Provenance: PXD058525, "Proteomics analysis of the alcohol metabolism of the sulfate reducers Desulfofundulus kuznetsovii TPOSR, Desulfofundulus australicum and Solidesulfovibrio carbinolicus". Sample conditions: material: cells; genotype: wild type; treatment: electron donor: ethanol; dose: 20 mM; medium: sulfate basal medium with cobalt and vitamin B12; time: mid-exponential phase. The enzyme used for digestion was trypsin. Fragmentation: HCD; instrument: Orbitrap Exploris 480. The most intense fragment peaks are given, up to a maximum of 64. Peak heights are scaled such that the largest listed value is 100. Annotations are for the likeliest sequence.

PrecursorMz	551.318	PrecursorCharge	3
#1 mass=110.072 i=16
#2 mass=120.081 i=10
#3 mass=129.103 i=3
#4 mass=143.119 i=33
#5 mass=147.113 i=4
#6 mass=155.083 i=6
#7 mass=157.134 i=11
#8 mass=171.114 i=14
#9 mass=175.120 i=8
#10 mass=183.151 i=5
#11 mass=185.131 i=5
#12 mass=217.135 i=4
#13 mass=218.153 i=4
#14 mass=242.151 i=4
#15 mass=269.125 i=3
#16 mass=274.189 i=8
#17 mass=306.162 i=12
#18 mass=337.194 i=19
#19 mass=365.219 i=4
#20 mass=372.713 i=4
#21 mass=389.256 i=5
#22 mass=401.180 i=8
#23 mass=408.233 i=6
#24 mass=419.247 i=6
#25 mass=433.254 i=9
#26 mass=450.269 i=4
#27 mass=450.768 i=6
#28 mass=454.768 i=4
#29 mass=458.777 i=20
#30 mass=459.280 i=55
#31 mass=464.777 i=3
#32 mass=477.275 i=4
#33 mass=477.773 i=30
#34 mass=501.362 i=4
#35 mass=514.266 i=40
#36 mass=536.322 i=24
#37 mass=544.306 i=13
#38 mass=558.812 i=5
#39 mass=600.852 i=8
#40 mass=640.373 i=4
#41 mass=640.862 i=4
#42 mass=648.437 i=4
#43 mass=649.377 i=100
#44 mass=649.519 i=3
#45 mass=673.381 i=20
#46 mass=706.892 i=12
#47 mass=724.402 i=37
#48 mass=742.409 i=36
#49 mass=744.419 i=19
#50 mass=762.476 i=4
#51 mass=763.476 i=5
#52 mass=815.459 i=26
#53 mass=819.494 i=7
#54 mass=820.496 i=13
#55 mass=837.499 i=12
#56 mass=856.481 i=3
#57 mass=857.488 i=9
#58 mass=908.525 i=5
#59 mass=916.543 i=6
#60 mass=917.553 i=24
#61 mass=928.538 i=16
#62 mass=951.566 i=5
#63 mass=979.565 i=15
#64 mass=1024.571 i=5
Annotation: 175.120 y1, 389.256 y3, 536.322 y4, 673.381 y5, 337.194 y5(2+), 744.419 y6, 372.713 y6(2+), 815.459 y7, 408.233 y7(2+), 928.538 y8, 464.777 y8(2+), 401.180 b3, 514.266 b4, 306.162 b5(2+), 724.402 b6, 419.247 b7(2+), 908.525 b8, 454.768 b8(2+), 979.565 b9, 558.812 b10(2+), 269.125 b2-17, 951.566 a9, 110.072 imm(H), 120.081 imm(F)
Leading candidate: REDIPILAAHFLTR - 99%
Chemical formula: C75H122N22O20
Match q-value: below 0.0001
Precursor neutral mass: 1650.932 Da
Order not fixed by the main ion series: R1-D3, L12-T13